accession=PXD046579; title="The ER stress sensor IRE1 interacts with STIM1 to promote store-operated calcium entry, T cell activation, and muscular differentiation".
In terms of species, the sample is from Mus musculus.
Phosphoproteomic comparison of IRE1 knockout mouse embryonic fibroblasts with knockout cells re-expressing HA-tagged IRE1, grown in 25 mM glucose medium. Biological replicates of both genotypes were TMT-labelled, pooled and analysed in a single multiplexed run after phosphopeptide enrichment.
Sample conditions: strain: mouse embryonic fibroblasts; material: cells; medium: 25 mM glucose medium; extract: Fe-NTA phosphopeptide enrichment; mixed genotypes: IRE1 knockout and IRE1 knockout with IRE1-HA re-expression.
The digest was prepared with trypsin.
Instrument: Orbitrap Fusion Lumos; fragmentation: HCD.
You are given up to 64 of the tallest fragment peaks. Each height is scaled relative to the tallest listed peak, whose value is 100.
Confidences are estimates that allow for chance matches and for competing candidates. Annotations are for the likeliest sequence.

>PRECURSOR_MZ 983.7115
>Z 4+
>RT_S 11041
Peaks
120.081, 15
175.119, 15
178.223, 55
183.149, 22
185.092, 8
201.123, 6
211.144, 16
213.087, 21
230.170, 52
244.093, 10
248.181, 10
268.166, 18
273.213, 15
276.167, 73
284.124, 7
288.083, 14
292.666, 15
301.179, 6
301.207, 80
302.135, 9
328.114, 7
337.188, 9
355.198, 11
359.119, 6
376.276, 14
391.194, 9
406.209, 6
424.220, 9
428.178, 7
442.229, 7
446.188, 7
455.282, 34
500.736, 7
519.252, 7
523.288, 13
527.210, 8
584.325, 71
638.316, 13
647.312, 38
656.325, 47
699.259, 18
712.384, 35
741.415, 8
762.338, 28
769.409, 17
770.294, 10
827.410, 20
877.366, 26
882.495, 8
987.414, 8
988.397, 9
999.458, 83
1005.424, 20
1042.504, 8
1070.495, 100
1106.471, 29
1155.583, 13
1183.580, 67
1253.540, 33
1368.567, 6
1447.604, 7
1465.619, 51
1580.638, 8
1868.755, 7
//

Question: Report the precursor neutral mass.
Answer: The expression (m/z − 1.00728) × 4 evaluates to 3930.817 Da.

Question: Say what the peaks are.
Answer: 120.081 is imm(F), 175.119 is y1, 183.149 is internal LP-CO, 185.092 is internal DP-CO, 211.144 is internal LP, 213.087 is internal DP, 230.170 is whole tag, 244.093 is internal QD, 268.166 is internal PLG, 273.213 is a1, 276.167 is y2, 284.124 is internal PGE, 288.083 is internal DGD, 301.207 is b1, 302.135 is internal SVD, 328.114 is internal DDP, 355.198 is internal PLGS, 359.119 is internal QDD, 391.194 is y3, 442.229 is internal PLGSS, 455.282 is b3, 519.252 is y4, 527.210 is internal PGEQD, 584.325 is b4, 647.312 is y5, 712.384 is b5, 762.338 is y6, 827.410 is b6, 877.366 is y7, 987.414 is y8-H2O, 988.397 is y8-NH3, 999.458 is b8, 1005.424 is y8, 1042.504 is a9, 1070.495 is b9, 1106.471 is y9, 1155.583 is a10, 1183.580 is b10, 1253.540 is y10, 1368.567 is y11, 1447.604 is y12-H2O, 1465.619 is y12, 1580.638 is y13

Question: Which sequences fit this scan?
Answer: [+229.1629]-APGEQDGDALPLGSSVDILATDDPDFTQDDQQDTR (99%)

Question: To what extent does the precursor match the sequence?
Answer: Using the theoretical m/z of 983.7093, one obtains an error of +2.2 ppm.

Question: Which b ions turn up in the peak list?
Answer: b1, b3, b4, b5, b6, b8, b9 and b10.

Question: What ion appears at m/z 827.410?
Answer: m/z 827.410 corresponds to b6, i.e. the first 6 residues (APGEQD), charge 1+.